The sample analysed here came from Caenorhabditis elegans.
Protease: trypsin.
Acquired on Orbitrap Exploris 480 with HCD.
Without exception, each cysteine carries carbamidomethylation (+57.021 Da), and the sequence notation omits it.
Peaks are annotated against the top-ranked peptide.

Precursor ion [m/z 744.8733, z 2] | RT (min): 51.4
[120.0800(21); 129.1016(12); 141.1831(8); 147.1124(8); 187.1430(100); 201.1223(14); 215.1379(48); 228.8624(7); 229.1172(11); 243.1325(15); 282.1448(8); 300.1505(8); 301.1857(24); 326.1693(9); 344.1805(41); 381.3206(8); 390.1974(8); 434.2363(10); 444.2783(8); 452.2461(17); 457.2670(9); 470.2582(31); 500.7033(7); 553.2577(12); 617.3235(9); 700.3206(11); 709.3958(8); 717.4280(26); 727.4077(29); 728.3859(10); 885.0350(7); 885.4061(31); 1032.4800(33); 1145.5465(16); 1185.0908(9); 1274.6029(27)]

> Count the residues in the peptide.
The peptide is 12 residues long.

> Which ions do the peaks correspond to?
147.1124  y1 +K
390.1974  y3 +NE
553.2577  y4 +Y
700.3206  y5 +F
885.4061  y7 +GQ
1032.4800  y8 +F
1145.5465  y9 +I
1274.6029  y10 +E
215.1379  b2 +TI
344.1805  b3 +E
457.2670  b4 +I
129.1016  y1-H2O
326.1693  b3-H2O
187.1430  a2
243.1325  int IE
120.0800  imm. F

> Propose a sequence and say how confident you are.
TIEIFGQFYNEK
Confidence in the match: 0.99

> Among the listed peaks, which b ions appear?
b2, b3 and b4.

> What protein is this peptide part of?
Cullin-1 (cul-1, Q17389), residues 567 to 578.

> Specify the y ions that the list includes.
y1, y3, y4, y5, y7, y8, y9 and y10.

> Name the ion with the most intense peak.
The annotation at m/z 187.1430 is a2, which stands for the first 2 residues (TI), charge 1+, minus CO.